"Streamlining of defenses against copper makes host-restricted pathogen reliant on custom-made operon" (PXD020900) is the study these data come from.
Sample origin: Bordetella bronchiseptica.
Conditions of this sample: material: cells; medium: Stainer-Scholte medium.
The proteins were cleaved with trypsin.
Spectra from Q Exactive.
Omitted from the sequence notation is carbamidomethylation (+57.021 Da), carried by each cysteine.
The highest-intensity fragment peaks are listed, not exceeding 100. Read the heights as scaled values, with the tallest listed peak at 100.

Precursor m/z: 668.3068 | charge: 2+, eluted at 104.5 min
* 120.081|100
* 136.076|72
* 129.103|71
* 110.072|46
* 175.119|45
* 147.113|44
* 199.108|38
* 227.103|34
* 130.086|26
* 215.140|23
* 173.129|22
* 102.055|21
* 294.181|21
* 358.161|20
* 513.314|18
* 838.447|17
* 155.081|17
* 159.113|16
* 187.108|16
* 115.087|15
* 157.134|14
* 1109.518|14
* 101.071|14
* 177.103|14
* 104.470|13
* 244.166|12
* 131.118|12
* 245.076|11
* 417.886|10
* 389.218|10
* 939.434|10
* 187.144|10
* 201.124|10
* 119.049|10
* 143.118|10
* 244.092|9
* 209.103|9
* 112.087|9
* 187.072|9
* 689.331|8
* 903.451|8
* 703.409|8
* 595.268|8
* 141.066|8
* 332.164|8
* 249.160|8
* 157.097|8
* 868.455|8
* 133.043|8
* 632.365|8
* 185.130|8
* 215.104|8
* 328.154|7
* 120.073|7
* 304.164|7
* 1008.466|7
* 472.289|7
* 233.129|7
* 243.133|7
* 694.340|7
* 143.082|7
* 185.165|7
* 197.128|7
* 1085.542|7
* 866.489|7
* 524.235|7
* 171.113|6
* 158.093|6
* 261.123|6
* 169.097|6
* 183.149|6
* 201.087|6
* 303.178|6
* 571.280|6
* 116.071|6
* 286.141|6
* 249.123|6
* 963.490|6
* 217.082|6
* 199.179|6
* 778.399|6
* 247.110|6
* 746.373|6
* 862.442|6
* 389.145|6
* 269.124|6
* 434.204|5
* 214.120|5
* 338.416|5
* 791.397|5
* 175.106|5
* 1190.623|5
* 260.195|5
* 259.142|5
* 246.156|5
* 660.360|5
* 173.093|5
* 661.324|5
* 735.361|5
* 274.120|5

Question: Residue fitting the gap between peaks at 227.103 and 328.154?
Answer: Gap of 101.051 observed, consistent with residue mass 101.048 for threonine (T).

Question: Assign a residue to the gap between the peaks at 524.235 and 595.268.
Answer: The observed gap, 71.033, agrees with the residue mass of alanine (A), 71.037.

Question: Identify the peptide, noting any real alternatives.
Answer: PETAENVADDFK
How sure: confident, 99%

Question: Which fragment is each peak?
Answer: 102.055 Imm-E, 120.081 Imm-F, 129.103 y1-H2O+, 130.086 y1-NH3+, 147.113 y1+, 199.108 a2+, 227.103 b2+, 286.141 int VAD, 294.181 y2+, 328.154 b3+, 524.235 y4+, 595.268 y5+, 694.340 y6+, 1008.466 y9+, 1109.518 y10+

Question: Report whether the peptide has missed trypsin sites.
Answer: Missed sites: 0.

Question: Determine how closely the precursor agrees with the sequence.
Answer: The calculated value is m/z 668.3068, and the resulting error is 0.0 ppm.

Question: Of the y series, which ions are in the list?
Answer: y1, y2, y4, y5, y6, y9 and y10.